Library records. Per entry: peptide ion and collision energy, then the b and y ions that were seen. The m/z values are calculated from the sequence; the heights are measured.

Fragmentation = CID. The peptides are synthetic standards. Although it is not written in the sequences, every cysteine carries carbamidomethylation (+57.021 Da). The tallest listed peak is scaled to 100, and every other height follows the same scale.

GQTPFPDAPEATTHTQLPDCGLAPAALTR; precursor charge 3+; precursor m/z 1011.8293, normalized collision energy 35
[287.135, 1] [b3+] [350.211, 1] [y7++] [384.188, 1] [b4+]
[389.251, 1] [y3+] [460.288, 1] [y4+] [515.279, 1] [y10++]
[531.256, 2] [b5+] [531.325, 2] [y5+] [621.319, 9] [y12++]
[628.309, 10] [b6+] [628.378, 10] [y6+] [677.861, 2] [y13++]
[699.415, 6] [y7+] [741.890, 1] [y14++] [743.336, 1] [b7+]
[776.357, 1] [b15++] [792.414, 1] [y15++] [812.499, 1] [y8+]
[814.373, 2] [b8+] [840.387, 2] [b16++] [860.944, 4] [y16++]
[869.520, 3] [y9+] [896.929, 12] [b17++] [911.426, 3] [b9+]
[911.467, 3] [y17++] [961.991, 4] [y18++] [997.510, 3] [y19++]
[1002.969, 1] [b19++] [1029.551, 8] [y10+] [1040.468, 1] [b10+]
[1062.031, 1] [y20++] [1082.984, 1] [b20++] [1110.557, 37] [y21++]
[1111.495, 11] [b21++] [1111.505, 11] [b11+] [1144.578, 2] [y11+]
[1146.076, 26] [y22++] [1168.037, 3] [b22++] [1203.555, 9] [b23++]
[1203.589, 9] [y23++] [1212.553, 1] [b12+] [1241.631, 30] [y12+]
[1252.082, 100] [b24++] [1252.116, 100] [y24++] [1287.600, 1] [b25++]
[1313.601, 1] [b13+] [1323.119, 1] [b26++] [1325.650, 13] [y25++]
[1354.715, 4] [y13+] [1374.177, 96] [y26++] [1379.661, 1] [b27++]
[1424.700, 10] [y27++] [1430.185, 1] [b28++] [1450.660, 1] [b14+]
[1482.773, 1] [y14+] [1488.730, 1] [y28++] [1551.707, 1] [b15+]
[1583.821, 1] [y15+] [1679.766, 1] [b16+] [1720.880, 1] [y16+]
[1792.850, 2] [b17+] [1821.928, 1] [y17+] [1994.012, 1] [y19+]

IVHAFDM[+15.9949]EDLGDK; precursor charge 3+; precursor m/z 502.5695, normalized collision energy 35
[147.113, 2] [y1+] [211.132, 1] [b4++] [213.160, 8] [b2+]
[216.626, 4] [y4++] [262.140, 7] [y2+] [274.140, 2] [y5++]
[319.161, 66] [y3+] [338.661, 3] [y6++] [342.179, 21] [b6++]
[350.219, 9] [b3+] [412.179, 40] [y7++] [415.697, 48] [b7++]
[421.256, 13] [b4+] [432.245, 86] [y4+] [469.692, 25] [y8++]
[480.218, 76] [b8++] [537.732, 70] [b9++] [543.226, 12] [y9++]
[547.272, 100] [y5+] [568.324, 21] [b5+] [578.745, 12] [y10++]
[594.274, 23] [b10++] [622.784, 11] [b11++] [647.274, 50] [y11++]
[676.315, 91] [y6+] [680.298, 16] [b12++] [683.351, 36] [b6+]
[696.809, 27] [y12++] [823.350, 8] [y7+] [830.387, 16] [b7+]
[938.377, 2] [y8+] [959.429, 4] [b8+] [1074.456, 9] [b9+]
[1085.446, 1] [y9+] [1156.483, 1] [y10+]

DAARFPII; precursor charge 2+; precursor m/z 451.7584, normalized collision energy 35
[132.102, 10] [y1+] [187.071, 8] [b2+] [245.186, 2] [y2+]
[258.108, 3] [b3+] [281.143, 1] [b5++] [323.208, 1] [y5++]
[329.669, 29] [b6++] [342.239, 13] [y3+] [358.726, 1] [y6++]
[386.211, 80] [b7++] [394.245, 5] [y7++] [414.210, 19] [b4+]
[489.307, 19] [y4+] [561.278, 17] [b5+] [645.408, 7] [y5+]
[658.331, 3] [b6+] [716.445, 17] [y6+] [771.415, 100] [b7+]
[787.482, 1] [y7+]

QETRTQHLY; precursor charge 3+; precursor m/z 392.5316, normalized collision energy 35
[182.081, 19] [y1+] [258.108, 1] [b2+] [258.132, 1] [b4++]
[280.645, 1] [y4++] [295.165, 16] [y2+] [308.656, 1] [b5++]
[331.169, 1] [y5++] [409.219, 23] [y6++] [432.224, 100] [y3+]
[441.215, 6] [b7++] [459.743, 15] [y7++] [497.757, 56] [b8++]
[515.257, 1] [b4+] [524.265, 5] [y8++] [560.283, 2] [y4+]
[616.305, 1] [b5+] [661.330, 3] [y5+] [744.363, 1] [b6+]
[881.422, 1] [b7+]

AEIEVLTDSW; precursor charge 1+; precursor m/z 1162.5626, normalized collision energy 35
[407.156, 3] [y3+] [443.214, 5] [b4+] [508.204, 3] [y4+]
[542.282, 26] [b5+] [621.288, 17] [y5+] [655.366, 48] [b6+]
[720.356, 13] [y6+] [756.414, 29] [b7+] [849.399, 5] [y7+]
[871.441, 45] [b8+] [958.473, 100] [b9+] [962.483, 6] [y8+]
[1091.526, 1] [y9+]

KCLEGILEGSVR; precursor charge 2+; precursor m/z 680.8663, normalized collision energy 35
[274.187, 11] [y2+] [289.133, 12] [b2+] [330.687, 1] [y6++]
[351.186, 1] [b6++] [361.219, 3] [y3+] [387.229, 1] [y7++]
[402.217, 7] [b3+] [415.740, 1] [y8++] [418.241, 49] [y4+]
[472.250, 1] [b8++] [480.261, 1] [y9++] [531.260, 14] [b4+]
[544.276, 1] [b10++] [547.283, 32] [y5+] [588.281, 4] [b5+]
[616.819, 19] [y11++] [660.367, 72] [y6+] [701.365, 18] [b6+]
[773.452, 18] [y7+] [814.449, 11] [b7+] [830.473, 100] [y8+]
[943.492, 23] [b8+] [959.516, 69] [y9+] [1000.513, 2] [b9+]
[1072.600, 79] [y10+] [1087.545, 2] [b10+] [1186.614, 6] [b11+]
[1232.630, 88] [y11+]

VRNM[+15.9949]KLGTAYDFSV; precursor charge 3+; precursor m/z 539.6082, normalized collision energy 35
[205.118, 8] [y2+] [256.177, 1] [b2+] [259.131, 1] [b4++]
[323.179, 1] [b5++] [352.187, 1] [y3+] [370.220, 1] [b3+]
[379.721, 2] [b6++] [408.231, 1] [b7++] [458.755, 1] [b8++]
[467.214, 2] [y4+] [517.255, 2] [b4+] [575.805, 5] [b10++]
[624.302, 1] [y11++] [630.277, 1] [y5+] [633.319, 10] [b11++]
[645.350, 1] [b5+] [681.324, 1] [y12++] [701.314, 1] [y6+]
[706.853, 100] [b12++] [750.369, 95] [b13++] [758.434, 1] [b6+]
[759.375, 1] [y13++] [802.362, 1] [y7+] [815.456, 1] [b7+]
[859.383, 1] [y8+] [916.503, 1] [b8+] [972.467, 1] [y9+]